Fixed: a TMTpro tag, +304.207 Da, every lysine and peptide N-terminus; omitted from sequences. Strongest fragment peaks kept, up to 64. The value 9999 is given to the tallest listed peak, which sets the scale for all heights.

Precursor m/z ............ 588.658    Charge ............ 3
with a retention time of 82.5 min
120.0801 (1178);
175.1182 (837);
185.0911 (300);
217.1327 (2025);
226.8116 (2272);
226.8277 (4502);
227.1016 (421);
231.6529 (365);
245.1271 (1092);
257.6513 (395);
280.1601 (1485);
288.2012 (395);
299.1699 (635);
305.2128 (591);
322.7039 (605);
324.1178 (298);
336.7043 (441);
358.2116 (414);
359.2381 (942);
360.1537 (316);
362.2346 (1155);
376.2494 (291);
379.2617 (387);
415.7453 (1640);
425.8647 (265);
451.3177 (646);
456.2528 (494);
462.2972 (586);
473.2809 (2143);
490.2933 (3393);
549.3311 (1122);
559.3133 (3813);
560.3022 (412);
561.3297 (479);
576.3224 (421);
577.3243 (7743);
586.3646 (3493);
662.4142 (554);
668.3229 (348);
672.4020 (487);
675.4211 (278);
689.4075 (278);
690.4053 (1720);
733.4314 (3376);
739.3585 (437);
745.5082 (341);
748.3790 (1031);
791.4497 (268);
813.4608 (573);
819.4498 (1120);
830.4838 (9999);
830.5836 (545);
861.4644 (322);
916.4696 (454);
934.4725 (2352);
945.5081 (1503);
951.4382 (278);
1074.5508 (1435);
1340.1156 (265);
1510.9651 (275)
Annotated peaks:
m/z 175.12: y1 +R
m/z 288.20: y2 +L
m/z 359.24: y3 +A
m/z 473.28: y4 +N
m/z 586.36: y5 +L
m/z 733.43: y6 +F
m/z 830.48: y7 +P
m/z 415.75: y7^2
m/z 945.51: y8 +D
m/z 1074.55: y9 +Q[Deamidated]
m/z 362.23: b1 +G
m/z 490.29: b2 +Q
m/z 577.32: b3 +S
m/z 690.41: b4 +L
m/z 819.45: b5 +Q[Deamidated]
m/z 934.47: b6 +D
m/z 456.25: y4-17
m/z 813.46: y7-17
m/z 559.31: b3-18
m/z 560.30: b3-17
m/z 672.40: b4-18
m/z 916.47: b6-18
m/z 462.30: a2
m/z 549.33: a3
m/z 662.41: a4
m/z 791.45: a5
m/z 217.13: int. PF-28
m/z 245.13: int. PF
m/z 299.17: int. LNA
m/z 358.21: int. PFL
m/z 360.15: int. DPF
m/z 120.08: imm(F)
m/z 305.21: tag ion
ID: GQSLQ[Deamidated]DPFLNALR
Probability correct: 99%
Alternatives: none
Elemental formula: C72[13C]7H127N19[15N]2O24; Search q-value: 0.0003; Precursor neutral mass: 1762.952 Da; Order taken from the database: none

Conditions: Enzyme used for proteolysis: trypsin. Acquired on Orbitrap Fusion Lumos.